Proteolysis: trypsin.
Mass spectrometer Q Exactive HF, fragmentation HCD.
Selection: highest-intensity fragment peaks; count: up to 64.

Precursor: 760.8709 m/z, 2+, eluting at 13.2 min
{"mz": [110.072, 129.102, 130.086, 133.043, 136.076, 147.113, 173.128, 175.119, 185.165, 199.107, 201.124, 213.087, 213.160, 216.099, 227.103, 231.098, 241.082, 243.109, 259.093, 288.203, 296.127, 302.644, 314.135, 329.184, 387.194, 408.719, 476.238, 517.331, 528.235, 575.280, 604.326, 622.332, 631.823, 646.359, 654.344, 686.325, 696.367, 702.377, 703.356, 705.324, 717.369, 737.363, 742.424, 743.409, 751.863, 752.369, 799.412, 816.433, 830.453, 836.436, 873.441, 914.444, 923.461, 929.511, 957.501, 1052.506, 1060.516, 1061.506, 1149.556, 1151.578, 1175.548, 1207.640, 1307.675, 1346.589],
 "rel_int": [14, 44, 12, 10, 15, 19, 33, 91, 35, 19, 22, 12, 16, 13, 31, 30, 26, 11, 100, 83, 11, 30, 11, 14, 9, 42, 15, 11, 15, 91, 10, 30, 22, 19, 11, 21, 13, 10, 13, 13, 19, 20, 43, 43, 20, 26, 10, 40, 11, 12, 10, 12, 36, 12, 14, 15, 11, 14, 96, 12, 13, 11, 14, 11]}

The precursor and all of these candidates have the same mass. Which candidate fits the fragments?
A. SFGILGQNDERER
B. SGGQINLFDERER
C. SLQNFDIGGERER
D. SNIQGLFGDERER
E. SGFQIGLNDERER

Answer: C

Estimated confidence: very likely, 90%
Peak assignments: 175.119 = y1 +R; 703.356 = y6; 816.433 = y7 +I; 408.719 = y7^2+; 717.369 = y12^2+; 201.124 = b2 +SL; 329.184 = b3 +Q; 705.324 = b6 +NFD; 1061.506 = b10; 686.325 = y6-NH3; 799.412 = y7-NH3; 1060.516 = y9-H2O; 1175.548 = y10-NH3; 914.444 = b9-H2O; 173.128 = a2; 751.863 = prec-H2O^2+; 752.369 = prec-NH3^2+